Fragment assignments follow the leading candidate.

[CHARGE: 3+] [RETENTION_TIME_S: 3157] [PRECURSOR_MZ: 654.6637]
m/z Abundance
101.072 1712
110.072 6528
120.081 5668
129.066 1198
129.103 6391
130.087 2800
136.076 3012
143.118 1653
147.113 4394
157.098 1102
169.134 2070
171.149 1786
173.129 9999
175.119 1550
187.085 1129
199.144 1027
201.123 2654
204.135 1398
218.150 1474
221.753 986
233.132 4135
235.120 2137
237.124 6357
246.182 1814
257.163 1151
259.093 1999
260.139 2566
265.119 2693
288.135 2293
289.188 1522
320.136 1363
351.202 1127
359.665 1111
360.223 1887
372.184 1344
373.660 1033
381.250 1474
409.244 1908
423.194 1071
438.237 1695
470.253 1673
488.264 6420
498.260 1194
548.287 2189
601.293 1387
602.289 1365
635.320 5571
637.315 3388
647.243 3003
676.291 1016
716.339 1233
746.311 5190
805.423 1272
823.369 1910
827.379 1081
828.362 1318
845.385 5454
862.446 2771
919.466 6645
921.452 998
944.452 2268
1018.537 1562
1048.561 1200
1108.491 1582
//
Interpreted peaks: y1 +K (147.11), y2 +A (218.15), y3 +A (289.19), y4 +A (360.22), y6 +GM (548.29), y7 +S (635.32), y9 +GI (805.42), y10 +G (862.45), y11 +G (919.47), y12 +V (1018.54), b3 +(+42.01)-SNK (372.18), b5 +C(+57.02)D (647.24), b6 +V (746.31), b6++ (373.66), b7 +V (845.39), b7++ (423.19), b8 +V (944.45), y1-H2O (129.10), y1-NH3 (130.09), y2-NH3 (201.12), b7-H2O (827.38), b7-NH3 (828.36)
Proposed peptide: (+42.01)-SNKC(+57.02)DVVVVGGGISGMAAAK
Match probability: 99%
Modifications: acetylation on the N-terminus and carbamidomethylation on C4; Chemical formula: C81H140N24O28S2; Error: -0.9 ppm; Explained intensity: 39%; Bonds covered: 14 of 19; Species: Homo sapiens

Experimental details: The sample derives from Homo sapiens. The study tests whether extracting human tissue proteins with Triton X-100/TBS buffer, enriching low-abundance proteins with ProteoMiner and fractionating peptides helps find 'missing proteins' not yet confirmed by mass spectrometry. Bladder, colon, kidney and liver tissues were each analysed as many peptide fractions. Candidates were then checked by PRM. Experimental condition: material: liver tissue; method: LC-MS/MS, Q Exactive HF. Digestion of the proteins employed trypsin. Note that fragmentation was by HCD.